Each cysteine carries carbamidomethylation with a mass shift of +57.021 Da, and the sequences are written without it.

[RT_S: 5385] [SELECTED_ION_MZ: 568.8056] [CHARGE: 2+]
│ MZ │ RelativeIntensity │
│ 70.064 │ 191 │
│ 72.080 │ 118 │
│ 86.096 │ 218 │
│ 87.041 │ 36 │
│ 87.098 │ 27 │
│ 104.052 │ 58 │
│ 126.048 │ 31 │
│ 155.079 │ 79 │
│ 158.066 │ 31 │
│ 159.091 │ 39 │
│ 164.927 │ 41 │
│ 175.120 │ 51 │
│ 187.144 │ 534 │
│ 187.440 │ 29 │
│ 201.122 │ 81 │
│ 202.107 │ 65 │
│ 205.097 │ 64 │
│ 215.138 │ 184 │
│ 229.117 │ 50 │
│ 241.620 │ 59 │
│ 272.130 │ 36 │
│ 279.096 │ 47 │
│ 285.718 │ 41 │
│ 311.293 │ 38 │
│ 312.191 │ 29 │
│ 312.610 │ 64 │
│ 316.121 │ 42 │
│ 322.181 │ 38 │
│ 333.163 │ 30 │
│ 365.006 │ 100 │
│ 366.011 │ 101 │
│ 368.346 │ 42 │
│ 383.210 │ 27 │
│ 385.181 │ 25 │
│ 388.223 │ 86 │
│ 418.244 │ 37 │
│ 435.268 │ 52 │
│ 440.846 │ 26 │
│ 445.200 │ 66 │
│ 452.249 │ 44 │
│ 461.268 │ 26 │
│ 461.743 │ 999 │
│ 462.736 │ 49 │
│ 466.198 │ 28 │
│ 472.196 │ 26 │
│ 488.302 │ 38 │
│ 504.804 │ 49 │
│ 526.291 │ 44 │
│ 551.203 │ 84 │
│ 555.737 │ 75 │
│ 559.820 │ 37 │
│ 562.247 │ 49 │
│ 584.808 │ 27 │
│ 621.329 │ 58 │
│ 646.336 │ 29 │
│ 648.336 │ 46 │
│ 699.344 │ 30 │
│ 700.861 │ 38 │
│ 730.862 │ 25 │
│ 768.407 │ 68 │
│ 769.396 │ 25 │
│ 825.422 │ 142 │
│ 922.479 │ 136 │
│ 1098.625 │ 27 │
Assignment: TLPGFGELFR
Match confidence: very likely, 90%
Chemical formula: C54H81N13O14
Theoretical neutral mass: 1135.6026 Da
Mass error: -5.2 ppm
Explained intensity: 56%
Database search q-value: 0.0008
Protein match: Molybdenum cofactor biosynthesis protein (moaB_1, I3R7Y4)
Position in protein: 116-125
Taxon: Haloferax mediterranei
Interpreted peaks: 70.064 -> imm(P); 86.096 -> imm(L/I); 87.098 -> imm(L/I) M+1; 155.079 -> PG internal; 175.120 -> y1; 187.144 -> a2; 205.097 -> GF internal; 215.138 -> b2; 312.191 -> b3; 418.244 -> y3-17; 435.268 -> y3; 461.743 -> y8^2; 621.329 -> y5; 768.407 -> y6; 825.422 -> y7; 922.479 -> y8

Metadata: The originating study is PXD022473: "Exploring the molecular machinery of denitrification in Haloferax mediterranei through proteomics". Sample: Haloferax mediterranei ATCC 33500. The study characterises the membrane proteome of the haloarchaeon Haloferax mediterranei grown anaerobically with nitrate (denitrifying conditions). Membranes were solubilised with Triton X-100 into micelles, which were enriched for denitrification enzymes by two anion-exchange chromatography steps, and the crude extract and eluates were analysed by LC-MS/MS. Sample conditions: strain: R-4 (ATCC 33500); material: membrane fraction (detergent micelles); genotype: wild type; treatment: anaerobic with 50 mM nitrate (denitrifying); time: 6 days anaerobic incubation; medium: 20% salt water with 0.5% yeast extract; extract: Triton X-100 solubilised membrane proteins; method: reversed-phase peptide LC, positive ESI QTOF, Auto MS/MS. Digested with trypsin. The spectra were recorded with CID fragmentation.